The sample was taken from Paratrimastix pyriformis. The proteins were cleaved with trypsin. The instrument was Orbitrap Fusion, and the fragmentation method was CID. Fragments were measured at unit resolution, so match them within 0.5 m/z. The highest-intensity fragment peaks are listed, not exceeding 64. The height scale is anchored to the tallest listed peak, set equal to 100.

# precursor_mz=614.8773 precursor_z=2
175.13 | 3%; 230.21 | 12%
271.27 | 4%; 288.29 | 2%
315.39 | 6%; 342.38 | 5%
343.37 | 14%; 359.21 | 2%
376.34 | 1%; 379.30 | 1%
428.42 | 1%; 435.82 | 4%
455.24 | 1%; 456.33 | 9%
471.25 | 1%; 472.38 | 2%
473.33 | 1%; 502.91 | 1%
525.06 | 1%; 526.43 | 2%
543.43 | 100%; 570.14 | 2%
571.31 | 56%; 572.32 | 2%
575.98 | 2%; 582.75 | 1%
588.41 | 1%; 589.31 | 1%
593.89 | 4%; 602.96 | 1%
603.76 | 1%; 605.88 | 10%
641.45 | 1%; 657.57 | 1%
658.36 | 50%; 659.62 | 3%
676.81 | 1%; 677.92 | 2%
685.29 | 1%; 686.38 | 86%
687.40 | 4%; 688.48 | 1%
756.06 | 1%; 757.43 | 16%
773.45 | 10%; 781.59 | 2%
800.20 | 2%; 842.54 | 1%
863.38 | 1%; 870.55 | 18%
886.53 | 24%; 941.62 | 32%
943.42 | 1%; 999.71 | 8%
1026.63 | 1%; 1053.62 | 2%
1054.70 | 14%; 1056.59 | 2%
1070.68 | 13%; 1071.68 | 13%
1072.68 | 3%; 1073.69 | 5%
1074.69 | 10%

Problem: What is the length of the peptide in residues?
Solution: Peptide length = 9 residues.

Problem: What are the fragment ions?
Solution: y1 = 175.13 | y3 = 359.21 | y4 = 472.38 | y5 = 543.43 | y6 = 658.36 | y7 = 773.45 | y8 = 886.53 | b1 = 343.37 | b2 = 456.33 | b3 = 571.31 | b4 = 686.38 | b5 = 757.43 | b6 = 870.55 | b7 = 941.62 | b8 = 1054.70 | y2-NH3 = 271.27 | y3-NH3 = 342.38 | a1 = 315.39 | parent-H2O^2 = 605.88 | b3 iso1 = 572.32 | b4 iso1 = 687.40

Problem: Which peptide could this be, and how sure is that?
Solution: (+229.16)-LLDDALALR
P(correct): 99%